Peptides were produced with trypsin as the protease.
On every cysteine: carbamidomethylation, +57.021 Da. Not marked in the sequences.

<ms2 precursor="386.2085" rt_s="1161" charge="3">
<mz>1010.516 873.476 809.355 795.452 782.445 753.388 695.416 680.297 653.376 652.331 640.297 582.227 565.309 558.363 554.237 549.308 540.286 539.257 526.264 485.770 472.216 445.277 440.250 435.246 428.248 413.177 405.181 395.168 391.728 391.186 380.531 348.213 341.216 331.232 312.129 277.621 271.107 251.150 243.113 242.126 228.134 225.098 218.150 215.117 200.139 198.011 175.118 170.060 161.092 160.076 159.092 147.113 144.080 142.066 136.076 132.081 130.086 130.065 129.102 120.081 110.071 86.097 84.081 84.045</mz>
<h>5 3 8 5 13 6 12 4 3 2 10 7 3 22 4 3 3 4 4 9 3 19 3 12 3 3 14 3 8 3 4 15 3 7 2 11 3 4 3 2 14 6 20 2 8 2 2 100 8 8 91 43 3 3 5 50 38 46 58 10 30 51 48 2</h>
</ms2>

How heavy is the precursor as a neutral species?
It comes to 1155.604 Da, via (m/z − 1.00728) × 3.

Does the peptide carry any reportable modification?
Modifications to report: none.

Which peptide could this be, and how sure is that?
WTSSHLNLAK
Confidence: confident
Runners-up: none in contention

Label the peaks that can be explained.
K-NH3 immonium 84.081 | L/I immonium 86.097 | H immonium 110.071 | y(1)-H2O 129.102 | y(1)-NH3 130.086 | y(1) 147.113 | W immonium 159.092 | y(2)-H2O 200.139 | y(2) 218.150 | int(SH) 225.098 | int(LN) 228.134 | int(HL) 251.150 | int(SSH) 312.129 | y(3) 331.232 | int(LNL) 341.216 | y(6)²⁺ 348.213 | prec-NH3³⁺ 380.531 | y(7)²⁺ 391.728 | b(7)-NH3²⁺ 405.181 | int(TSSH) 413.177 | y(4)-NH3 428.248 | y(8)²⁺ 435.246 | y(4) 445.277 | y(9)²⁺ 485.770 | y(5) 558.363 | y(6) 695.416 | y(7) 782.445 | b(7)-NH3 809.355 | b(9) 1010.516